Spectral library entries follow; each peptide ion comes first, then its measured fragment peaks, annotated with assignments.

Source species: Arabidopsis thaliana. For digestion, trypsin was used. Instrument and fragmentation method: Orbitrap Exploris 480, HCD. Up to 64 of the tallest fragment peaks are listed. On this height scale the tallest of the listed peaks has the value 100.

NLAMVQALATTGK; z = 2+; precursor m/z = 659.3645
x = 120.081; i = 7.09
x = 127.087; i = 5.43
x = 129.103; i = 9.48; assignment = y1-H2O
x = 130.087; i = 3.15; assignment = y1-NH3
x = 133.061; i = 3.64
x = 136.076; i = 6.90
x = 141.103; i = 3.64
x = 147.113; i = 4.82; assignment = y1
x = 155.082; i = 3.83
x = 155.118; i = 11.69
x = 175.091; i = 3.88; assignment = internal-AM-CO
x = 175.120; i = 7.98
x = 183.113; i = 15.11
x = 183.150; i = 6.30
x = 185.129; i = 3.52; assignment = internal-LA
x = 185.166; i = 21.09
x = 199.181; i = 3.71
x = 200.140; i = 100.00; assignment = a2
x = 203.085; i = 5.64; assignment = internal-AM
x = 204.135; i = 7.63; assignment = y2
x = 211.108; i = 7.54; assignment = b2-NH3
x = 211.145; i = 6.20
x = 213.161; i = 12.21
x = 227.291; i = 7.68
x = 228.135; i = 82.08; assignment = b2
x = 235.093; i = 3.86
x = 240.135; i = 5.80
x = 244.094; i = 10.97
x = 256.130; i = 4.38
x = 271.177; i = 5.17; assignment = a3
x = 281.162; i = 3.57; assignment = b3-H2O
x = 282.146; i = 8.98; assignment = b3-NH3
x = 288.204; i = 9.97
x = 299.172; i = 69.97; assignment = b3
x = 305.183; i = 10.97; assignment = y3
x = 338.184; i = 3.82
x = 359.176; i = 4.02; assignment = internal-MVQ
x = 401.228; i = 3.26
x = 406.231; i = 20.37; assignment = y4
x = 430.213; i = 13.99; assignment = b4
x = 459.258; i = 3.44; assignment = y5-H2O
x = 477.268; i = 21.42; assignment = y5
x = 480.258; i = 3.55
x = 501.250; i = 4.41
x = 590.352; i = 14.89; assignment = y6
x = 614.336; i = 6.31
x = 661.391; i = 23.65; assignment = y7
x = 674.387; i = 3.60
x = 717.403; i = 6.09
x = 717.734; i = 3.69
x = 755.433; i = 5.16
x = 771.434; i = 4.97; assignment = y8-H2O
x = 772.423; i = 15.89; assignment = y8-NH3
x = 789.448; i = 32.57; assignment = y8
x = 801.451; i = 18.47
x = 829.422; i = 3.76
x = 888.518; i = 41.36; assignment = y9
x = 947.512; i = 4.42
x = 975.514; i = 16.32
x = 1019.559; i = 39.28; assignment = y10
x = 1072.583; i = 4.13; assignment = y11-H2O
x = 1090.596; i = 47.19; assignment = y11
x = 1106.555; i = 24.58
x = 1213.666; i = 4.19
Estimated confidence: 99%